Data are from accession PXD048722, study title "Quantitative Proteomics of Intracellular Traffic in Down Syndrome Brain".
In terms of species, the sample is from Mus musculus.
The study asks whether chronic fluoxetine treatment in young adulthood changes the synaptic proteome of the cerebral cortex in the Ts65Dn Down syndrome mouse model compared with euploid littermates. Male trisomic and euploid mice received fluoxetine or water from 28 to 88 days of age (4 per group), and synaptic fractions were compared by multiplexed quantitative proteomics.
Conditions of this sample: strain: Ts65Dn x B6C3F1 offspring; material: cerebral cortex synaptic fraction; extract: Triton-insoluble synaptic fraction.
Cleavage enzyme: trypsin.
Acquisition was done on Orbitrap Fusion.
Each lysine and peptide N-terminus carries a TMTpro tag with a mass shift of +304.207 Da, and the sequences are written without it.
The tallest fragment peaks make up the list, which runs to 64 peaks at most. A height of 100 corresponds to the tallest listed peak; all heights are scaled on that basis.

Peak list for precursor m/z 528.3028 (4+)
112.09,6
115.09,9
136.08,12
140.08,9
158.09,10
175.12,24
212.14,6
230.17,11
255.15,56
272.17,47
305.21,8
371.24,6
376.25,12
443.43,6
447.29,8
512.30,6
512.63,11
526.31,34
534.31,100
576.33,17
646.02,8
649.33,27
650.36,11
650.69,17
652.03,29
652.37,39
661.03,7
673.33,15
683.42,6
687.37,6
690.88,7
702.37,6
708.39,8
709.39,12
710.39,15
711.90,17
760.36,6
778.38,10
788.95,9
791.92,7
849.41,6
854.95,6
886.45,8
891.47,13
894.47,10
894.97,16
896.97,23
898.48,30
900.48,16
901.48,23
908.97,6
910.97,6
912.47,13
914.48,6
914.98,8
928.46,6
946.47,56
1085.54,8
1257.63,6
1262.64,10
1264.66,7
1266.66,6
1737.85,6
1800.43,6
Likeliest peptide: AAEKRPAEDYVPR (0.99)
Mods: only the fixed ones
Molecular formula: C81[13C]14H154N22[15N]4O27
Theoretical neutral mass: 2109.1828 Da
Precursor error: -0.3 ppm
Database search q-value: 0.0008
Order not shown by the fragments: K4-R5
Interpreted peaks: 112.09 -> imm R-NH3, 136.08 -> imm Y, 158.09 -> y1-NH3, 175.12 -> y1, 255.15 -> y2-NH3, 272.17 -> y2, 305.21 -> whole tag, 371.24 -> y3, 376.25 -> b1, 447.29 -> b2, 512.30 -> y10^3, 512.63 -> y10^3 M+1, 526.31 -> b9^3, 534.31 -> y4, 576.33 -> b3, 649.33 -> y5, 760.36 -> y6-H2O, 778.38 -> y6, 788.95 -> b9^2, 849.41 -> y7, 928.46 -> y8-H2O, 946.47 -> y8, 1085.54 -> y9-NH3